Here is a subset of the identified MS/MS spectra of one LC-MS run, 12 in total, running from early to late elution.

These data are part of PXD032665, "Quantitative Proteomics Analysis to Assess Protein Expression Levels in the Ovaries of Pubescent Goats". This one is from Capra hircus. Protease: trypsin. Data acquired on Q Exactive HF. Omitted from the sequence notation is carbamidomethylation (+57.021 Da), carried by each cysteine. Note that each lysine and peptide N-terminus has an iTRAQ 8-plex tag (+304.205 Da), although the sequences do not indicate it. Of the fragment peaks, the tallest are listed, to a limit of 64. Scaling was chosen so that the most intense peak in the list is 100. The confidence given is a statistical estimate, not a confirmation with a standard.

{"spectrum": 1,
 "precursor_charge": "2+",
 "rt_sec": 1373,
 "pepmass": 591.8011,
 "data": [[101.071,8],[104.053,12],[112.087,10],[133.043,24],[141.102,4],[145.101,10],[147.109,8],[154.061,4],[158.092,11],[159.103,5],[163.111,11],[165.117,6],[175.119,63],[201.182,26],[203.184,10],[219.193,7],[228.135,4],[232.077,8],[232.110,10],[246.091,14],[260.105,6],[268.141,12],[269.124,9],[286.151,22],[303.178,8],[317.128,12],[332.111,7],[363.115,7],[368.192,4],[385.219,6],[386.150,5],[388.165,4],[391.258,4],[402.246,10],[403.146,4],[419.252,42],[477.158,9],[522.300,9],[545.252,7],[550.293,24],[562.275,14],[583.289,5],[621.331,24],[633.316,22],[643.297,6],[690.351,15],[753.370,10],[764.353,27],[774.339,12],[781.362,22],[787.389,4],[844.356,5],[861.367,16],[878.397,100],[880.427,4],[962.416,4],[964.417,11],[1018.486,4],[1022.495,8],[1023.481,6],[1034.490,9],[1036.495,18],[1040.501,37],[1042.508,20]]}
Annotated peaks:
175.119 → y1
303.178 → y2
402.246 → y3
562.275 → y4
633.316 → y5
764.353 → y6
419.252 → b1
550.293 → b2
621.331 → b3
781.362 → b4
880.427 → b5
158.092 → y1-NH3
286.151 → y2-NH3
385.219 → y3-NH3
545.252 → y4-NH3
391.258 → a1
522.300 → a2
753.370 → a4
583.289 → prec-NH3^2
363.115 → internal MAC
388.165 → internal CVQ
101.071 → imm Q
104.053 → imm M
112.087 → imm R-NH3
133.043 → imm C(cam)
Best candidate: NMACVQR
Certainty: very strong
Explained intensity: 46%
Backbone bonds with an ion: 6 of 6
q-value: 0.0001

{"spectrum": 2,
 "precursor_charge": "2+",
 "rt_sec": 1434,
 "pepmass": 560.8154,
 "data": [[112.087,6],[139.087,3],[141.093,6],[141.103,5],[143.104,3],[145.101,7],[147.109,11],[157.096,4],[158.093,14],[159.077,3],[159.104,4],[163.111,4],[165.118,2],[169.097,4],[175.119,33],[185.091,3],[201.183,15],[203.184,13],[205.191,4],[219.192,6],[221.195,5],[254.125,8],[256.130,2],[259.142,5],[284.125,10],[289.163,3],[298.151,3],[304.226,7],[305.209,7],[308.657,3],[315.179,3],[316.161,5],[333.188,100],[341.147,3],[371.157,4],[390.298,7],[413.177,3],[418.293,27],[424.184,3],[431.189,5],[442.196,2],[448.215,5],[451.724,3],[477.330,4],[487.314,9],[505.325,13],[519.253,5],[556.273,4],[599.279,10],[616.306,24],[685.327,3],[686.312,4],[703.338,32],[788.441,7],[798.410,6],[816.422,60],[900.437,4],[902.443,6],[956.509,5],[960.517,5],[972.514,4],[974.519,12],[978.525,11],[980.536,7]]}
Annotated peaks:
175.119 → y1
333.188 → y3
448.215 → y4
519.253 → y5
616.306 → y6
308.657 → y6^2
703.338 → y7
418.293 → b1
505.325 → b2
788.441 → b5
158.093 → y1-NH3
259.142 → y2-NH3
315.179 → y3-H2O
316.161 → y3-NH3
431.189 → y4-NH3
599.279 → y6-NH3
685.327 → y7-H2O
686.312 → y7-NH3
487.314 → b2-H2O
390.298 → a1
477.330 → a2
141.103 → internal PA-CO
157.096 → internal SP-CO
159.077 → internal GT
169.097 → internal PA
185.091 → internal SP
256.130 → internal SPA
284.125 → internal PAD
341.147 → internal PADG
371.157 → internal SPAD
442.196 → internal PADGT
112.087 → imm R-NH3
Best candidate: LSPADGTR
Certainty: very strong
Explained intensity: 60%
Backbone bonds with an ion: 6 of 7
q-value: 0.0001

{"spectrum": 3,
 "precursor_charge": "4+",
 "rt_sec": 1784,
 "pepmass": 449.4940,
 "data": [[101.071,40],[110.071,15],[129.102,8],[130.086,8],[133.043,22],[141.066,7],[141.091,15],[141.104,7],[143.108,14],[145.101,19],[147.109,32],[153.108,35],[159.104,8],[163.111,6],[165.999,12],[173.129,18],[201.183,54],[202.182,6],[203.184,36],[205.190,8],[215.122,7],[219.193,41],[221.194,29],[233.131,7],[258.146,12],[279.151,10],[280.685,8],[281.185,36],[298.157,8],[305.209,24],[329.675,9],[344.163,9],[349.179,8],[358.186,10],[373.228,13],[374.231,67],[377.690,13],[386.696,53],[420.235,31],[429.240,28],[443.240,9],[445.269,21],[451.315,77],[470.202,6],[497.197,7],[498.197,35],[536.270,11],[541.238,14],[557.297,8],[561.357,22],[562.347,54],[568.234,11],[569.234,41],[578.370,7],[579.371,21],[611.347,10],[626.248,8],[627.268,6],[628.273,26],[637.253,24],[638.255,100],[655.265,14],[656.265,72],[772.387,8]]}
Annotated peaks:
451.315 → y1
611.347 → y2
420.235 → b1
557.297 → b2
279.151 → b2^2
329.675 → b3^2
358.186 → b4^2
772.387 → b5
386.696 → b5^2
443.240 → b6^2
536.270 → b8^2
349.179 → b4-H2O^2
377.690 → b5-H2O^2
110.071 → imm H
133.043 → imm C(cam)
305.209 → intact tag
Best candidate: DHTGGIADICK
Certainty: very strong
Explained intensity: 23%
Backbone bonds with an ion: 9 of 10
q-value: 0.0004

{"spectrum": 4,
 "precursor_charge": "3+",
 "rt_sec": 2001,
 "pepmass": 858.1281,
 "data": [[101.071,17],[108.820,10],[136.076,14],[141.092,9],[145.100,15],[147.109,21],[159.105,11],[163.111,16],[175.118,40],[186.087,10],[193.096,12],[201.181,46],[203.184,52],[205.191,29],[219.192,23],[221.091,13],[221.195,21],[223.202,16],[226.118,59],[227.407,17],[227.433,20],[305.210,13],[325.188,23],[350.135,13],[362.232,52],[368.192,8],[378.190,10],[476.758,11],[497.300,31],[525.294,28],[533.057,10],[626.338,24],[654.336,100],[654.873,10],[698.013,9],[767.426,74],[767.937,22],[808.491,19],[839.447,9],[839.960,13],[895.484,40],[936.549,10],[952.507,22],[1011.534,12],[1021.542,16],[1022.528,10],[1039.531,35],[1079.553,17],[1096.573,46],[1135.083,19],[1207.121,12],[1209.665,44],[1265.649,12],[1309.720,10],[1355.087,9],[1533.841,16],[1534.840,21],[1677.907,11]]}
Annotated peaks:
175.118 → y1
808.491 → y4
936.549 → y5
1096.573 → y6
1209.665 → y7
654.873 → y8^2
1533.841 → y10
1677.907 → y12
839.447 → y12^2
362.232 → b1
525.294 → b2
654.336 → b3
767.426 → b4
895.484 → b5
952.507 → b6
1039.531 → b7
1079.553 → y6-NH3
1021.542 → b7-H2O
497.300 → a2
626.338 → a3
1011.534 → a7
186.087 → internal QG
226.118 → internal PQ
325.188 → internal PQV
101.071 → imm Q
136.076 → imm Y
305.210 → intact tag
1534.840 → y10 isotope
Best candidate: GYELQGSPQVICQSNKR
Certainty: very strong
Explained intensity: 62%
Backbone bonds with an ion: 13 of 16
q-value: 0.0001

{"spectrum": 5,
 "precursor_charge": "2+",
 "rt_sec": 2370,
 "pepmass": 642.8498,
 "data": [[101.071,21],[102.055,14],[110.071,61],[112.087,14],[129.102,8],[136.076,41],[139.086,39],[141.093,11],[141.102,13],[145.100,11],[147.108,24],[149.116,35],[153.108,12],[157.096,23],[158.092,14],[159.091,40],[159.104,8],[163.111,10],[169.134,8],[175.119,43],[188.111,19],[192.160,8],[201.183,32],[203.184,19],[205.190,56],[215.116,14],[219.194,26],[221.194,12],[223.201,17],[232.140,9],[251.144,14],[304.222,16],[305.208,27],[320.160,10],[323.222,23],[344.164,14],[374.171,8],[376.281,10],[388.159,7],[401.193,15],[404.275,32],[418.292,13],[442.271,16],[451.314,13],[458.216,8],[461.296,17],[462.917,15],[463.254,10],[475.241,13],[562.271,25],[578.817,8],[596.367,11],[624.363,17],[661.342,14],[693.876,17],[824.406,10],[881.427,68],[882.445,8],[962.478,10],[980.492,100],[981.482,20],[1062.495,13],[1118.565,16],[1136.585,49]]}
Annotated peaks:
175.119 → y1
232.140 → y2
475.241 → y4
562.271 → y5
661.342 → y6
824.406 → y7
881.427 → y8
404.275 → b1
461.296 → b2
624.363 → b3
158.092 → y1-NH3
215.116 → y2-NH3
401.193 → y3-NH3
458.216 → y4-NH3
376.281 → a1
596.367 → a3
320.160 → internal GYV
388.159 → internal SGWG
112.087 → imm R-NH3
136.076 → imm Y
159.091 → imm W
Best candidate: VGYVSGWGR
Certainty: very strong
Explained intensity: 33%
Backbone bonds with an ion: 7 of 8
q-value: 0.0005

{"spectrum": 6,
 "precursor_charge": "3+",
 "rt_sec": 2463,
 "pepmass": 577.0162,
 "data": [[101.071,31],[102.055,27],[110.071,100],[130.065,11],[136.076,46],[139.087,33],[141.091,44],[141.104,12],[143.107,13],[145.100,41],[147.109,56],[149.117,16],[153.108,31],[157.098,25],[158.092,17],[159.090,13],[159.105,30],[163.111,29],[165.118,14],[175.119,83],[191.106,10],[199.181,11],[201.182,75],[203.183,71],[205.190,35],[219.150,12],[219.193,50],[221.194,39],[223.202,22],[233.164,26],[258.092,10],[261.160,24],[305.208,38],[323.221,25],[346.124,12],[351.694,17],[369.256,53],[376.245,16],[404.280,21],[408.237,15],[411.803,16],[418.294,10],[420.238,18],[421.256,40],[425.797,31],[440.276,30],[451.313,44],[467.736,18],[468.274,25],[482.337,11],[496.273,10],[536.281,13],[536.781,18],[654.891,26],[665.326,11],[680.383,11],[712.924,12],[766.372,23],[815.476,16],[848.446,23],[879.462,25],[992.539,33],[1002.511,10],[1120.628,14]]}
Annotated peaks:
175.119 → y1
421.256 → y3
536.281 → y4
665.326 → y5
766.372 → y6
879.462 → y7
992.539 → y8
369.256 → b1^2
425.797 → b2^2
482.337 → b3^2
654.891 → b6^2
158.092 → y1-NH3
346.124 → internal TED
102.055 → imm E
Best candidate: KLITEDFVR
Certainty: very strong
Explained intensity: 23%
Backbone bonds with an ion: 7 of 8
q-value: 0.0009

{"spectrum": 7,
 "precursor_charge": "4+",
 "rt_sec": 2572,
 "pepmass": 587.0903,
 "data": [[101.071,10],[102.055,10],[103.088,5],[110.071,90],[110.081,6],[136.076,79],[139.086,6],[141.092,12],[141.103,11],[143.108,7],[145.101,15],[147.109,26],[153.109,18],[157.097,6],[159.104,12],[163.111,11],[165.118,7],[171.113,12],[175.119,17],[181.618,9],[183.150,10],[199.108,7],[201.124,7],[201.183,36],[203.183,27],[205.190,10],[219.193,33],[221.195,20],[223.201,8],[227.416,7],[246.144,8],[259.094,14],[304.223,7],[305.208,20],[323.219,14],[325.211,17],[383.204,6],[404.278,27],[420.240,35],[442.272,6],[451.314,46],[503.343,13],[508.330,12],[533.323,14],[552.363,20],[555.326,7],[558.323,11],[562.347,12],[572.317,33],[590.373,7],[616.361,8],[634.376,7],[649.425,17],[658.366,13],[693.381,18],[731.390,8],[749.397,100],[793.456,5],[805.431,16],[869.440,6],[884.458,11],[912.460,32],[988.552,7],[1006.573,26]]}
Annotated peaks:
451.314 → y1
552.363 → y2
649.425 → y3
325.211 → y3^2
404.278 → b1
503.343 → b2
590.373 → b3
1006.573 → b7
572.317 → b8^2
693.381 → b10^2
988.552 → b7-H2O
102.055 → imm E
110.071 → imm H
Best candidate: VVSISSEHLEPITPTK
Certainty: very strong
Explained intensity: 29%
Backbone bonds with an ion: 9 of 15
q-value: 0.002

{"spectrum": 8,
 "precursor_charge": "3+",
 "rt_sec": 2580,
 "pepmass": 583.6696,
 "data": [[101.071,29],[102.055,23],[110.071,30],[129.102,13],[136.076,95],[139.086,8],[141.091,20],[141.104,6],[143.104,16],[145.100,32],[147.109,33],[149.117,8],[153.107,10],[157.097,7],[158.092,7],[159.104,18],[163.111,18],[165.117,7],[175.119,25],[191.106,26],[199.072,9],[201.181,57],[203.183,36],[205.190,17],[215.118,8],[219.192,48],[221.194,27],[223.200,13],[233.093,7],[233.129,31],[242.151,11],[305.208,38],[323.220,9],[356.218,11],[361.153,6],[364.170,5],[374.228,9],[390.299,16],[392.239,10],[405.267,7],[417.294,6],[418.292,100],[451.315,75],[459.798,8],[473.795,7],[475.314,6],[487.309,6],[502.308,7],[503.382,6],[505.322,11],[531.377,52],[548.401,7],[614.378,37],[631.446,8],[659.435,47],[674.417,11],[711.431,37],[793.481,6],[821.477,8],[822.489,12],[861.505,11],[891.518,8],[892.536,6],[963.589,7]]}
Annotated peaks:
451.315 → y1
614.378 → y2
711.431 → y3
356.218 → y3^2
418.292 → b1
531.377 → b2
659.435 → b3
891.518 → b5-H2O
390.299 → a1
503.382 → a2
631.446 → a3
101.071 → imm Q
102.055 → imm E
136.076 → imm Y
305.208 → intact tag
Best candidate: ILQYSEPYK
Certainty: very strong
Explained intensity: 45%
Backbone bonds with an ion: 6 of 8
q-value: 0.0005

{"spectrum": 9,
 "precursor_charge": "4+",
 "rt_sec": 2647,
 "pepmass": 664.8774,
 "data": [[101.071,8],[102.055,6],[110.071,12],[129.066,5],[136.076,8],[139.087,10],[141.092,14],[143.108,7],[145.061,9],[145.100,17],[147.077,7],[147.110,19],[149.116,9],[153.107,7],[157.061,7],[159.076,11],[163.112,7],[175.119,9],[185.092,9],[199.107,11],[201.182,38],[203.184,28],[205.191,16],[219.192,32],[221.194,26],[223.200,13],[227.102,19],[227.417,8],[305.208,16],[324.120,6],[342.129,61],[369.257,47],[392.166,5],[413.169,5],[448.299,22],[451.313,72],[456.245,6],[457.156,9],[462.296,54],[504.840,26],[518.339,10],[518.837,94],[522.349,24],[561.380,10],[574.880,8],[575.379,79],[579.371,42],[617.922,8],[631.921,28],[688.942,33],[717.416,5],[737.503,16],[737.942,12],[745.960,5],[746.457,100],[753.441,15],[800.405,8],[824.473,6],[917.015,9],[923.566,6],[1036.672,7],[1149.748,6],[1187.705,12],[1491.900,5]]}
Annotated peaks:
451.313 → y1
522.349 → y2
579.371 → y3
753.441 → y5
824.473 → y6
737.503 → b1
369.257 → b1^2
462.296 → b2^2
1036.672 → b3
518.837 → b3^2
1149.748 → b4
575.379 → b4^2
631.921 → b5^2
688.942 → b6^2
1491.900 → b7
746.457 → b7^2
917.015 → b10^2
737.942 → b7-NH3^2
101.071 → internal GA-CO
129.066 → internal GA
145.061 → internal SG
159.076 → internal AS
199.107 → internal PE-CO
227.102 → internal PE
342.129 → internal DPE
456.245 → internal LLND
102.055 → imm E
305.208 → intact tag
Best candidate: KWLLLNDPEDASSGAK
Certainty: very strong
Explained intensity: 64%
Backbone bonds with an ion: 12 of 15
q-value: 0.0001

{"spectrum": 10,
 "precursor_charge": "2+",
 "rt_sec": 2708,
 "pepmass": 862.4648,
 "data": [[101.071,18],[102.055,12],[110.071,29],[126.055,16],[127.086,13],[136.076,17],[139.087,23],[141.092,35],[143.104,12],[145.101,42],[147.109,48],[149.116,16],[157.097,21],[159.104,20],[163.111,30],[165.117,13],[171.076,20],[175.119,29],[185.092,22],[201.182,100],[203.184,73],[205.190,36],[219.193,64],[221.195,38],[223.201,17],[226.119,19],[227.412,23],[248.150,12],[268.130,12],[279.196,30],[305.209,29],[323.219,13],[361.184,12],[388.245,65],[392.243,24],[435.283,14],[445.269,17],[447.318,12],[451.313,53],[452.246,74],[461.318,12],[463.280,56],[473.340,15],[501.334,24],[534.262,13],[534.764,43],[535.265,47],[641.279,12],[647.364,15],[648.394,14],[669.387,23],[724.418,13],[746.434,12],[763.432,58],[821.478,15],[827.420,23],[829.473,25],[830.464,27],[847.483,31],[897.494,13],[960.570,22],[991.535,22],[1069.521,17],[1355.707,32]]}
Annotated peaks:
451.313 → y1
669.387 → y3
897.494 → y5
452.246 → b1
827.420 → b4
648.394 → b3-CH4SO
991.535 → b6-CH4SO
102.055 → imm E
305.209 → intact tag
Best candidate: M[Oxidation]IFDVESMK
Certainty: strong
Explained intensity: 15%
Backbone bonds with an ion: 4 of 8
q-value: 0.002

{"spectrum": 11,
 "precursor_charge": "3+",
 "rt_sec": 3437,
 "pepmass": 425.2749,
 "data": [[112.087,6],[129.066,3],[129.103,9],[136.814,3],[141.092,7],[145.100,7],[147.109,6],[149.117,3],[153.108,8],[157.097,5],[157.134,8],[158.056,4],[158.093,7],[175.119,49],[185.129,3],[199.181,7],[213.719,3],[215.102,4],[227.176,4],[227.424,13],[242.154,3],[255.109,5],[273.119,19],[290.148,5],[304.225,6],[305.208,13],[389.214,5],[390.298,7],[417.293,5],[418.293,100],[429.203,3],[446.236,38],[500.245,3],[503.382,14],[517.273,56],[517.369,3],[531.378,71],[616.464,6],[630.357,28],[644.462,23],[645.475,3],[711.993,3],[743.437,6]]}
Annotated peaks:
175.119 → y1
290.148 → y2
389.214 → y3
446.236 → y4
517.273 → y5
630.357 → y6
743.437 → y7
418.293 → b1
531.378 → b2
644.462 → b3
158.093 → y1-NH3
273.119 → y2-NH3
429.203 → y4-NH3
500.245 → y5-NH3
390.298 → a1
503.382 → a2
616.464 → a3
129.066 → internal AG
129.103 → internal GV-CO
157.097 → internal GV
157.134 → internal LA-CO
185.129 → internal LA
199.181 → internal LL-CO
215.102 → internal VD
227.176 → internal LL
112.087 → imm R-NH3
Best candidate: LLLLAGVDR
Certainty: very strong
Explained intensity: 83%
Backbone bonds with an ion: 8 of 8
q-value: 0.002

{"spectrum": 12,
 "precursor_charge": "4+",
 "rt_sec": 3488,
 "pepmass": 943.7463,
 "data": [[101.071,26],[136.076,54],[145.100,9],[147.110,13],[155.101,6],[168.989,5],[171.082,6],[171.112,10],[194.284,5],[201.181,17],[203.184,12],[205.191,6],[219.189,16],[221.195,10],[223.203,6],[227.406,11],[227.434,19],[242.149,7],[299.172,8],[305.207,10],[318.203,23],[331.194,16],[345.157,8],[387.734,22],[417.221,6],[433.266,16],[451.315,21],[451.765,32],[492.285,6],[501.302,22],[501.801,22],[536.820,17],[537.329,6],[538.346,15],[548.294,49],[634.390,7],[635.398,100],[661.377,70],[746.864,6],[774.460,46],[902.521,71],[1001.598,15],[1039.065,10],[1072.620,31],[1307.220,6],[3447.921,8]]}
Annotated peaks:
451.315 → y1
538.346 → y2
635.398 → y3
318.203 → y3^2
433.266 → b1
548.294 → b2
661.377 → b3
774.460 → b4
902.521 → b5
1072.620 → b7
171.112 → internal VA
242.149 → internal IQ
299.172 → internal QVA
101.071 → imm Q
136.076 → imm Y
Best candidate: QDLIQVAVAQYADTVRPEFYFNTYPSK
Certainty: strong
Explained intensity: 60%
Backbone bonds with an ion: 9 of 26
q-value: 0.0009